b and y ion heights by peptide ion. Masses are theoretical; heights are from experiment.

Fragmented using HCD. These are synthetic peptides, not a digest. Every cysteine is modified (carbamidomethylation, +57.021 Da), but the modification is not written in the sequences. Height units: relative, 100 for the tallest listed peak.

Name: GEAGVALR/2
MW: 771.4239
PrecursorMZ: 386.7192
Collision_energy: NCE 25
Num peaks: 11
175.119 5 y(1)
187.071 53 b(2)
229.658 2 y(4)++
258.108 8 b(3)
288.203 5 y(2)
293.687 5 y(6)++
315.130 3 b(4)
359.240 33 y(3)
458.309 12 y(4)
515.330 55 y(5)
586.367 100 y(6)

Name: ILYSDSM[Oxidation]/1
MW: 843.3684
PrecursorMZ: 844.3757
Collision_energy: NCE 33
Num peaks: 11
166.053 62 y(1)
227.175 83 b(2)
253.085 100 y(2)
368.112 22 y(3)
390.239 11 b(3)
455.144 25 y(4)
477.271 4 b(4)
592.298 3 b(5)
618.208 19 y(5)
679.330 2 b(6)
731.292 4 y(6)

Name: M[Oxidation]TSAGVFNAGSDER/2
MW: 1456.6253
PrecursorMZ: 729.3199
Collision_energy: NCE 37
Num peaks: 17
175.119 28 y(1)
249.090 68 b(2)
304.162 100 y(2)
336.122 7 b(3)
407.159 2 b(4)
419.188 3 y(3)
464.181 4 b(5)
506.221 3 y(4)
563.249 23 b(6)
634.279 23 y(6)
748.322 32 y(7)
895.398 81 b(9)
994.459 16 y(9)
1051.480 59 y(10)
1122.517 34 y(11)
1209.549 40 y(12)
1310.597 7 y(13)

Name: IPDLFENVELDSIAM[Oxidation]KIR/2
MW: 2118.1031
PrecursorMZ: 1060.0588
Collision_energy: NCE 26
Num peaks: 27
175.119 14 y(1)
288.203 7 y(2)
326.171 19 b(3)
439.255 12 b(4)
563.333 7 y(4)
586.324 9 b(5)
634.370 12 y(5)
715.366 17 b(6)
829.409 12 b(7)
834.487 41 y(7)
840.935 16 y(14)++
897.477 36 y(15)++
928.477 17 b(8)
949.514 19 y(8)
954.990 14 y(16)++
1003.517 100 y(17)++
1057.520 14 b(9)
1062.598 25 y(9)
1170.604 6 b(10)
1191.640 58 y(10)
1285.631 33 b(11)
1290.709 20 y(11)
1404.752 28 y(12)
1533.794 25 y(13)
1680.863 20 y(14)
1908.974 6 y(16)
1944.999 7 b(17)

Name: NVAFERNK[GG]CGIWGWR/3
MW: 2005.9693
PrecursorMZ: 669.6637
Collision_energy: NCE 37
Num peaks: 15
175.119 31 y(1)
214.119 21 b(2)
285.156 10 b(3)
359.195 5 y(5)++
418.220 14 y(3)
604.299 27 y(4)
717.368 6 b(6)
723.862 14 y(10)++
774.405 18 y(6)
788.383 11 y(11)++
861.918 25 y(12)++
897.436 100 y(13)++
934.435 13 y(7)
946.970 5 y(14)++
1290.601 5 b(10)

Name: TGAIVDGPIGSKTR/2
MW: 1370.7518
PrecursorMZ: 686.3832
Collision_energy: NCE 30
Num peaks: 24
159.076 13 b(2)
175.119 4 y(1)
230.114 80 b(3)
276.167 3 y(2)
343.198 46 b(4)
379.730 2 y(7)++
404.262 3 y(3)
408.240 12 y(8)++
442.266 12 b(5)
465.754 7 y(9)++
491.294 4 y(4)
515.288 19 y(10)++
548.315 16 y(5)
557.293 10 b(6)
571.830 22 y(11)++
607.349 11 y(12)++
614.314 2 b(7)
635.859 6 y(13)++
661.399 2 y(6)
758.452 28 y(7)
815.473 90 y(8)
930.500 100 y(9)
1029.569 77 y(10)
1142.653 8 y(11)